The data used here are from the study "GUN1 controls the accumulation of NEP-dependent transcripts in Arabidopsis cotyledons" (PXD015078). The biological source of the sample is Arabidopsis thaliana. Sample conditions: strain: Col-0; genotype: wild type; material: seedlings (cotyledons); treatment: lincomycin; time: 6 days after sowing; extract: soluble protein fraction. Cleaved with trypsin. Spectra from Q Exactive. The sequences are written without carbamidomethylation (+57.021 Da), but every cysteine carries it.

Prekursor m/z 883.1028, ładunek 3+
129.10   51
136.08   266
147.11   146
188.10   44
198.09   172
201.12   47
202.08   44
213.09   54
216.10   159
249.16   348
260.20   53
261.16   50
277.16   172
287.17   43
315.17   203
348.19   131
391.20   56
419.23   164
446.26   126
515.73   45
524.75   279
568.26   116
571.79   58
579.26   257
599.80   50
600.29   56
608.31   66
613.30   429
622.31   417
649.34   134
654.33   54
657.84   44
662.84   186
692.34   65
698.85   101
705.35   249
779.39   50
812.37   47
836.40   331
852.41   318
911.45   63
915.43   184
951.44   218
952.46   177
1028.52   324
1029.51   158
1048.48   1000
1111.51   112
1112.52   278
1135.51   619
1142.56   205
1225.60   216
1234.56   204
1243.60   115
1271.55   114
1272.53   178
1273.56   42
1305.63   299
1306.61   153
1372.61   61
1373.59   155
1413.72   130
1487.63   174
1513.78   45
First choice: NSLVGHSGYLNTVAVSPDGSLCASGGK (0.99)
Modifications: only the fixed ones
Molecular formula: C111H179N33O40S
Monoisotopic mass: 2646.2708 Da
Bonds covered: 20 of 26
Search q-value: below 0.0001
Stretches of unproven order: N1-S2, V4-H6, S7-Y9
Identified fragments: 129.10 y1-18, 136.08 imm(Y), 147.11 y1, 188.10 int(NT-28), 198.09 int(NT-18), 201.12 int(SL), 202.08 b2, 213.09 int(PD), 216.10 int(NT), 249.16 int(YL-28), 261.16 y3, 277.16 int(YL), 287.17 a3, 315.17 b3, 348.19 y4, 391.20 int(YLN), 419.23 y5, 515.73 y11-18^2, 524.75 y11^2, 568.26 y12^2, 571.79 b11^2, 579.26 y6, 608.31 b6, 613.30 b12-18^2, 622.31 b12^2, 662.84 b13-18^2, 692.34 y7, 698.85 b14-17^2, 779.39 y8, 836.40 y9, 915.43 b9, 951.44 y10, 1028.52 b10, 1048.48 y11, 1135.51 y12, 1142.56 b11, 1225.60 b12-18, 1234.56 y13, 1243.60 b12, 1305.63 y14, 1413.72 b14